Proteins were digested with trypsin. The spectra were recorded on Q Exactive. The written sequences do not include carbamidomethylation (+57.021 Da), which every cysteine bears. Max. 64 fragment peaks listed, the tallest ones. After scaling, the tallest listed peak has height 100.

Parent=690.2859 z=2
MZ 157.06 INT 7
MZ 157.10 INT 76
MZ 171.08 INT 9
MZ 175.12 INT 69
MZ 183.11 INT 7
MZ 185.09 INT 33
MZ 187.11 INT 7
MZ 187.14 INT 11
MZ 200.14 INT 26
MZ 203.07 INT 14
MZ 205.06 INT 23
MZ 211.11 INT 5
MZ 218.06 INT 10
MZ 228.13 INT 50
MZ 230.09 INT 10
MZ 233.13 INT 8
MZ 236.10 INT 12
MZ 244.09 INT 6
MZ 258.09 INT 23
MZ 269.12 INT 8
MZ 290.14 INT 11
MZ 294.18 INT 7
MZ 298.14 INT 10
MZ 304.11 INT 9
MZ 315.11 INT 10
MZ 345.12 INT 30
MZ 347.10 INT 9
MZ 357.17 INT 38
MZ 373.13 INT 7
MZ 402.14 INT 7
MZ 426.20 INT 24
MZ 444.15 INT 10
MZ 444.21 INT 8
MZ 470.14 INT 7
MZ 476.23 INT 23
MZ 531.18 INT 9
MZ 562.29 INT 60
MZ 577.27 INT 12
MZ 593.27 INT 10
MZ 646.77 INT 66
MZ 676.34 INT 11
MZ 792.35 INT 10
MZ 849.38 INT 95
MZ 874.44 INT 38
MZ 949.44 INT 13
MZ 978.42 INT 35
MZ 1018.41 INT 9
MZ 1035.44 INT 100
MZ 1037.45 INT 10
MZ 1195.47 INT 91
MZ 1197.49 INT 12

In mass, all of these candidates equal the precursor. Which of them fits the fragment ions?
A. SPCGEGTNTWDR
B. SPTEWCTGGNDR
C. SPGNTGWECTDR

Choose A, SPCGEGTNTWDR. The number of matched b and y ions is 14 for A, 5 for B and 5 for C.

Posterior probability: 0.99
Interpreted peaks: a2 at 157.10, y1 at 175.12, b2 at 185.09, CG internal at 218.06, PC-CO internal at 230.09, GEG internal at 244.09, PC internal at 258.09, y2 at 290.14, PCG internal at 315.11, b3 at 345.12, CGE internal at 347.10, b4 at 402.14, PCGE internal at 444.15, y3 at 476.23, b5 at 531.18, y4 at 577.27, y11++ at 646.77, y6 at 792.35, y7 at 849.38, y8 at 978.42, y9-NH3 at 1018.41, y9 at 1035.44, y10 at 1195.47